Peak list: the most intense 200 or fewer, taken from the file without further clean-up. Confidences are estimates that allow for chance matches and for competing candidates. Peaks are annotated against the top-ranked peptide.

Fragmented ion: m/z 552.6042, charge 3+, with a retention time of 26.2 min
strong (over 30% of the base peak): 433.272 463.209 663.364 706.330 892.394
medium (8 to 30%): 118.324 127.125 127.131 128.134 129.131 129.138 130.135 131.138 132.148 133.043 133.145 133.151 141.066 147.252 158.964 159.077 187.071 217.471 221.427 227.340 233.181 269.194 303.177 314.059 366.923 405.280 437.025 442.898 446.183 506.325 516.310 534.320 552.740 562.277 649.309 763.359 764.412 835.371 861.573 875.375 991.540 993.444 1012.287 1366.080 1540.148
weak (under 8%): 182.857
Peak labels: y2 303.177, y3 463.209, y4 562.277, y5 649.309, y6 706.330, y7 835.371, y8 892.394, y9 993.444, b1 433.272, b2 534.320, b3 663.364, b4 764.412, y3-17 446.183, y8-17 875.375, b2-18 516.310, a1 405.280, a2 506.325, int(TG-18) 141.066, int(TG) 159.077, int(GE) 187.071, immonium C(cam) 133.043, reporter 127.125, reporter 127.131, reporter 128.134, reporter 129.131, reporter 129.138, reporter 130.135, reporter 131.138, reporter 132.148, reporter 133.145, reporter 133.151
ID: [TMTpro]-QTETGEGSVC[Carbamidomethyl]QR
ID confidence: high, 99%
PTMs: a TMTpro tag on the N-terminus and carbamidomethylation on C10
Error: +0.1 ppm
Intensity explained: 77%
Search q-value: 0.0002
Protein match: MAP kinase-activating death domain protein (Madd, O08873)
Location: 754-765
Measured neutral mass: 1654.791 Da
Residues the ladder does not order: Q11-R12

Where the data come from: The sample comes from Rattus norvegicus. Experimental condition: material: hippocampus; time: young adult (8 weeks old at start); tmt mix: ethanol gavage and water gavage rats; fraction: 6. Protease: trypsin. The measurements were made on Q Exactive HF.